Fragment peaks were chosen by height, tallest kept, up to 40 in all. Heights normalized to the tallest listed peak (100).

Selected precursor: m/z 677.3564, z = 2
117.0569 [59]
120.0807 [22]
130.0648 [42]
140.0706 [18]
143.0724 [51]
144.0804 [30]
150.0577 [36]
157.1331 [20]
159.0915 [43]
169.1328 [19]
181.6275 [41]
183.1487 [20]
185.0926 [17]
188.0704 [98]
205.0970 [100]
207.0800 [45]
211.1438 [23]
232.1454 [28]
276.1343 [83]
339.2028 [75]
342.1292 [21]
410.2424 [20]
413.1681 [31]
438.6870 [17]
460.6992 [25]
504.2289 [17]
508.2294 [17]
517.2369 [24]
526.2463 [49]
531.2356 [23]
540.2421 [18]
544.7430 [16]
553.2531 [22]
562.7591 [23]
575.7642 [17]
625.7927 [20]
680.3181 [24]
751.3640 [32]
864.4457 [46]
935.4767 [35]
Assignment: ALPLQPDEAIVGM
ID confidence: 0.75
Next best: something unlisted (0.25)
Ions assigned: 150.0577 (y1+), 157.1331 (a2+), 207.0800 (y2+), 864.4457 (b8+), 935.4767 (b9+)

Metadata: The sample was prepared from Arabidopsis thaliana. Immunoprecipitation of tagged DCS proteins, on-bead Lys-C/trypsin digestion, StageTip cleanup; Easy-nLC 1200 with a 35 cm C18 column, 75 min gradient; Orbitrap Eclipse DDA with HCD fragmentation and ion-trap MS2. Sample details: genotype: DCS2 overexpression (YFP tag); treatment: immunoprecipitation bait DCS2 (YFP tag). Cleavage enzyme: trypsin. Fragmentation type: HCD.